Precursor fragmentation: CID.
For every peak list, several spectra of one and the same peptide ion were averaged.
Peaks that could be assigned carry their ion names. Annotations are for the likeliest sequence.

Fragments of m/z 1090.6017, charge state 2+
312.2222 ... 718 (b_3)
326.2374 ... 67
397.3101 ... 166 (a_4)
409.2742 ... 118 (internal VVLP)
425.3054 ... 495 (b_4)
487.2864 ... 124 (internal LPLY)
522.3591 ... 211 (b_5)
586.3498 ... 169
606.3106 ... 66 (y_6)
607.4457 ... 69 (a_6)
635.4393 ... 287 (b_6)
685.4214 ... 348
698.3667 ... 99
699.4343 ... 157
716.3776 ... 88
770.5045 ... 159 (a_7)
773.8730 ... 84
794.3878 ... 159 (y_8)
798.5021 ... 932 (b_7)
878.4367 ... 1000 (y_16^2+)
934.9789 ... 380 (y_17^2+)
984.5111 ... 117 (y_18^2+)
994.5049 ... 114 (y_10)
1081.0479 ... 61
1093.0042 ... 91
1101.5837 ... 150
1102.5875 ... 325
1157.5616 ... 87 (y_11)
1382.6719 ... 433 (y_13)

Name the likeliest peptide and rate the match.
LVVLPLYPQYSISTSGSSIR
Assignment confidence: 99%

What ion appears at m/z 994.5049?
The signal at m/z 994.5049 corresponds to y_10, namely the last 10 residues (SISTSGSSIR), charge 1+.

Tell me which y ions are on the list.
y6, y8, y10, y11, y13, y16, y17 and y18.

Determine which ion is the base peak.
The signal at m/z 878.4367 corresponds to y_16^2+, namely the last 16 residues (PLYPQYSISTSGSSIR), charge 2+.